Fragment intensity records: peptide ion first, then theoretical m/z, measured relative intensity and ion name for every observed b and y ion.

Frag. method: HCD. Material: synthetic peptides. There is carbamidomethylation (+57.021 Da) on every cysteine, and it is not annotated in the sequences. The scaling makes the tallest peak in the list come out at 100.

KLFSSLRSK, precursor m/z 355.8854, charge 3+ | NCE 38
* Peak: 147.113 / 8 [y1]
* Peak: 234.145 / 10 [y2]
* Peak: 339.201 / 3 [y6(2+)]
* Peak: 390.246 / 9 [y3]
* Peak: 412.735 / 3 [y7(2+)]
* Peak: 503.330 / 14 [y4]
* Peak: 590.362 / 41 [y5]
* Peak: 677.394 / 100 [y6]
* Peak: 824.462 / 36 [y7]

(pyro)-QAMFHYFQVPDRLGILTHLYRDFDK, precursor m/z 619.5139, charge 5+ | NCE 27
* Peak: 147.113 / 2 [y1]
* Peak: 183.076 / 1 [b2]
* Peak: 314.117 / 3 [b3]
* Peak: 365.186 / 1 [y8(3+)]
* Peak: 398.868 / 1 [y9(3+)]
* Peak: 409.208 / 2 [y3]
* Peak: 436.563 / 2 [y10(3+)]
* Peak: 454.692 / 2 [b7(2+)]
* Peak: 478.745 / 2 [y7(2+)]
* Peak: 518.721 / 5 [b8(2+)]
* Peak: 547.275 / 6 [y8(2+)]
* Peak: 568.255 / 1 [b9(2+)]
* Peak: 582.993 / 1 [y14(3+)]
* Peak: 597.799 / 7 [y9(2+)]
* Peak: 598.244 / 1 [b5]
* Peak: 621.336 / 2 [y15(3+)]
* Peak: 653.686 / 100 [y16(3+)]
* Peak: 654.341 / 56 [y10(2+)]
* Peak: 686.709 / 14 [y17(3+)]
* Peak: 729.395 / 11 [y18(3+)]
* Peak: 761.308 / 7 [b6]
* Peak: 778.418 / 2 [y19(3+)]
* Peak: 832.773 / 2 [y20(3+)]
* Peak: 837.398 / 3 [b14(2+)]
* Peak: 843.400 / 1 [y6]
* Peak: 893.940 / 4 [b15(2+)]
* Peak: 908.376 / 9 [b7]
* Peak: 956.484 / 1 [y7]
* Peak: 1036.435 / 12 [b8]
* Peak: 1135.503 / 2 [b9]

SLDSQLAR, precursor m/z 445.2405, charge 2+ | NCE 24
* Peak: 175.119 / 6 [y1]
* Peak: 201.123 / 32 [b2]
* Peak: 246.156 / 5 [y2]
* Peak: 316.150 / 7 [b3]
* Peak: 359.240 / 6 [y3]
* Peak: 401.725 / 3 [y7(2+)]
* Peak: 403.182 / 1 [b4]
* Peak: 487.299 / 5 [y4]
* Peak: 574.331 / 25 [y5]
* Peak: 689.358 / 100 [y6]

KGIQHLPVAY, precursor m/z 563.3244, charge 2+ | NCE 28
* Peak: 182.081 / 27 [y1]
* Peak: 253.118 / 28 [y2]
* Peak: 339.208 / 16 [b6(2+)]
* Peak: 352.187 / 1 [y3]
* Peak: 387.735 / 49 [b7(2+)]
* Peak: 427.266 / 1 [b4]
* Peak: 437.269 / 88 [b8(2+)]
* Peak: 449.239 / 35 [y4]
* Peak: 472.787 / 100 [b9(2+)]
* Peak: 562.324 / 5 [y5]
* Peak: 564.325 / 14 [b5]
* Peak: 677.409 / 76 [b6]
* Peak: 699.382 / 3 [y6]
* Peak: 774.462 / 3 [b7]
* Peak: 873.531 / 26 [b8]
* Peak: 944.568 / 15 [b9]
* Peak: 997.547 / 4 [y9]